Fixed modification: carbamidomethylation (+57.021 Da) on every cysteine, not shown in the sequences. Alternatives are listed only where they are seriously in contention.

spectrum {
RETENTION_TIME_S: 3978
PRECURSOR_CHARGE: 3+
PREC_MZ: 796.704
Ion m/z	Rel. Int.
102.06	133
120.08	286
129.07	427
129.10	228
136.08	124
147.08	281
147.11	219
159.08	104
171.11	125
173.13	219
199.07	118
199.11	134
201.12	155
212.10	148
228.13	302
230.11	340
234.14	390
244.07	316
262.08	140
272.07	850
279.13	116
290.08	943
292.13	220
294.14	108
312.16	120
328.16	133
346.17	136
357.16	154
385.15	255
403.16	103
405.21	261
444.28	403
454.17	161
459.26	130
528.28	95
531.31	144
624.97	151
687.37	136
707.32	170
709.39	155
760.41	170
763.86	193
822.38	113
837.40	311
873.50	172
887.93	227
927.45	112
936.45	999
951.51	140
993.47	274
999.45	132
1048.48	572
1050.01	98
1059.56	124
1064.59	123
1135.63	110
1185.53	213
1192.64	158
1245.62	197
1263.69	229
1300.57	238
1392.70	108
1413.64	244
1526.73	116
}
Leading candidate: ECINPTFIIDHPECMSPLSK
Assignment confidence: 0.99
Other contenders: none
Formula: C103H162N26O33S3; Explained intensity: 66%; Bond coverage: 15 of 19; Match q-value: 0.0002; Neutral mass: 2387.090 Da; Stretches of unproven order: E1-C2, P12-E13, C14-M15, P17-L18
Peak identities:
* 936.45 = y16²⁺
* 290.08 = b2
* 272.07 = b2-H2O
* 1048.48 = y9
* 444.28 = y4
* 234.14 = y2
* 837.40 = y14²⁺
* 228.13 = internal IN
* 120.08 = immonium F
* 993.47 = y17²⁺
* 385.15 = b3-H2O
* 1413.64 = y12
* 1300.57 = y11
* 129.10 = y1-H2O
* 887.93 = y15²⁺
* 173.13 = internal LS-CO
* 147.11 = y1
* 1185.53 = y10
* 763.86 = y13²⁺
* 707.32 = y12²⁺
* 201.12 = internal LS
* 212.10 = internal NP
* 531.31 = y5
* 262.08 = a2
* 346.17 = internal PTF
* 687.37 = internal PTFIID
* 199.11 = internal PT
* 102.06 = a1
* 328.16 = internal PTF-H2O
* 459.26 = internal PTFI
* 171.11 = internal PT-CO
* 1526.73 = y13
* 822.38 = y7
* 927.45 = y16-H2O²⁺
* 403.16 = b3
* 1050.01 = y18²⁺

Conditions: The sample under study is from Actinia fragacea. Proteome survey of the sea anemone Actinia fragacea, comparing the venomous nematocyst extract with four tissues (acrorhagi, tentacles, mesenteric filaments, column) and mucus secretion. Nematocysts were isolated from pooled tentacles of specimen batches, and tissues and mucus were dissected from three specimens, to catalogue toxins, antimicrobial peptides and other bioactive proteins. Recorded for this sample: material: nematocysts; extract: SDT buffer protein extract, trypsin digest. Digestion of the proteins employed trypsin. Spectra were acquired on Q Exactive HF.